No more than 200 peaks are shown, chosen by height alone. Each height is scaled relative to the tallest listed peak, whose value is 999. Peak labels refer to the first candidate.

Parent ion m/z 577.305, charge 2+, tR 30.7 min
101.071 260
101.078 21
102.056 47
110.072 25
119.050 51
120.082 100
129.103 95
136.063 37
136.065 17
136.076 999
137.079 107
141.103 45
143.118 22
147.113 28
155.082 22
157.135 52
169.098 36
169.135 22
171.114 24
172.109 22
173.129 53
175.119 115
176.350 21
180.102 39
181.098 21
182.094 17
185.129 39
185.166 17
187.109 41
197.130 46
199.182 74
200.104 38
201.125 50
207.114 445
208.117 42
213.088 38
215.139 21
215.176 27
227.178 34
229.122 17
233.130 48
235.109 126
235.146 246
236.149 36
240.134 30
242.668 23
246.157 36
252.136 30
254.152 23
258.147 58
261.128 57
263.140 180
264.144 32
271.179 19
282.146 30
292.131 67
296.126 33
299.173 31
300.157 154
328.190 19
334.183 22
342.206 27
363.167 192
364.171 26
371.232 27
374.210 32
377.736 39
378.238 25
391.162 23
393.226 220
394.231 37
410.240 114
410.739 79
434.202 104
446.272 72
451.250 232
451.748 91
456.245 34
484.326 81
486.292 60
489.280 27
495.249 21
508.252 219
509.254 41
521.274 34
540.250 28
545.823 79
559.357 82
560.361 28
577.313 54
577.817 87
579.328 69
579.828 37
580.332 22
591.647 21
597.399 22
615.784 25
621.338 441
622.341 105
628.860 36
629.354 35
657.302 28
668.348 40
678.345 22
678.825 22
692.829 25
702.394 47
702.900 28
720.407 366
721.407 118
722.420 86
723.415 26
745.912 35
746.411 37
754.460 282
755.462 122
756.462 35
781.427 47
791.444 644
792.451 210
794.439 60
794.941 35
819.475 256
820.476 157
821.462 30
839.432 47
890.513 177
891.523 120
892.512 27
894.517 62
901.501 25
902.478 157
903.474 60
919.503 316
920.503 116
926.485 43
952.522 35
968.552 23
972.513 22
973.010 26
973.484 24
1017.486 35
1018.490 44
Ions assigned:
m/z 175.119: y1
m/z 246.157: y2
m/z 393.226: y3
m/z 508.252: y4
m/z 621.338: y5
m/z 720.407: y6
m/z 791.444: y7
m/z 919.503: y8
m/z 235.109: b2
m/z 363.167: b3
m/z 434.202: b4
m/z 702.394: y6-H2O
m/z 902.478: y8-NH3
m/z 451.250: y8-H2O 2+
m/z 207.114: a2
m/z 143.118: int. AV-CO
m/z 171.114: int. AV
m/z 172.109: int. QA-CO
m/z 200.104: int. QA
m/z 292.131: int. YQ
m/z 299.173: int. QAV
m/z 328.190: int. VLD
m/z 101.071: Imm-Q
m/z 120.082: Imm-F
m/z 136.076: Imm-Y
m/z 137.079: Imm-Y 13C
m/z 208.117: a2 13C
m/z 364.171: b3 13C
m/z 394.231: y3 13C
m/z 451.748: y8-H2O 2+ 13C
m/z 509.254: y4 13C
m/z 622.341: y5 13C
m/z 721.407: y6 13C
m/z 792.451: y7 13C
m/z 903.474: y8-NH3 13C
m/z 920.503: y8 13C
Candidates:
1. AYQAVLDFAR (secure, 99%)
Formula: C53H80N14O15 | Backbone bonds with an ion: 8 of 9 | Order taken from the database: A1-Y2

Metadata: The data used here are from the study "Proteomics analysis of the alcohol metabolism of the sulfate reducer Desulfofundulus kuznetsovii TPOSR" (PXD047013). This sample is of Desulfofundulus sp. TPOSR origin. Conditions of this sample: strain: TPOSR (DSM 110707); genome: GCF_011393055.1; material: cells; treatment: lactate (20 mM) as electron donor; time: mid-exponential phase. Digestion of the proteins employed trypsin. The fragmentation method was HCD, and the measurements were made on Orbitrap Exploris 480.